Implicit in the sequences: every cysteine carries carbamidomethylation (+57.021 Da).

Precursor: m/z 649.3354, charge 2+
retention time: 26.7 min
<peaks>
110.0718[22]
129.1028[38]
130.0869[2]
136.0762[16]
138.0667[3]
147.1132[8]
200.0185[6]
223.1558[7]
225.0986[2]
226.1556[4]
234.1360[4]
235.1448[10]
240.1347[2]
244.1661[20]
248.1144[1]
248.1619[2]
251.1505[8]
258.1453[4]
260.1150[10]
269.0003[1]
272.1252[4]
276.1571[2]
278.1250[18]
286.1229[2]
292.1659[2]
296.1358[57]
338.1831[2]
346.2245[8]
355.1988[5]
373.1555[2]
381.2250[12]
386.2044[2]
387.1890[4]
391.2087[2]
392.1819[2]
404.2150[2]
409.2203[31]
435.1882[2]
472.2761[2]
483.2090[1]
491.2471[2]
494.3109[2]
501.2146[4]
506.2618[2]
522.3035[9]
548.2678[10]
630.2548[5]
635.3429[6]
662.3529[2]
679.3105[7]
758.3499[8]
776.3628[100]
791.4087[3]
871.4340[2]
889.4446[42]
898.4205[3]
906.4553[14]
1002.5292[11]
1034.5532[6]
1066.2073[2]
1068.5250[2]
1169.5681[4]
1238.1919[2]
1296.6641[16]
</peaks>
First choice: ASHIIPMGSQEK [0.99]
Modifications: none | Precursor error: +5.1 ppm | Share of listed intensity explained: 72% | Cleavages seen: 9 of 11
Assigned peaks: 776.3628 is y7 | 296.1358 is b3 | 889.4446 is y8 | 129.1028 is y1-H2O | 409.2203 is b4 | 110.0718 is Imm-H | 278.1250 is b3-H2O | 381.2250 is a4 | 1002.5292 is y9 | 548.2678 is y5 | 522.3035 is b5 | 251.1505 is internal-HI | 758.3499 is y7-H2O | 147.1132 is y1 | 679.3105 is y6 | 223.1558 is internal-HI-CO | 630.2548 is internal-PMGSQE | 258.1453 is y2-H2O | 501.2146 is internal-PMGSQ | 387.1890 is y3-NH3 | 225.0986 is internal-SH | 494.3109 is a5 | 871.4340 is y8-H2O | 404.2150 is y3 | 491.2471 is y4 | 386.2044 is y3-H2O | 338.1831 is internal-SHI | 286.1229 is internal-PMG | 130.0869 is y1-NH3 | 373.1555 is internal-PMGS | 391.2087 is b4-H2O | 276.1571 is y2

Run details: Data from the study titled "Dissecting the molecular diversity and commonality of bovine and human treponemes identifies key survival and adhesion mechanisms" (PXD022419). The proteins had been digested by trypsin. Instrument for these spectra: Q Exactive.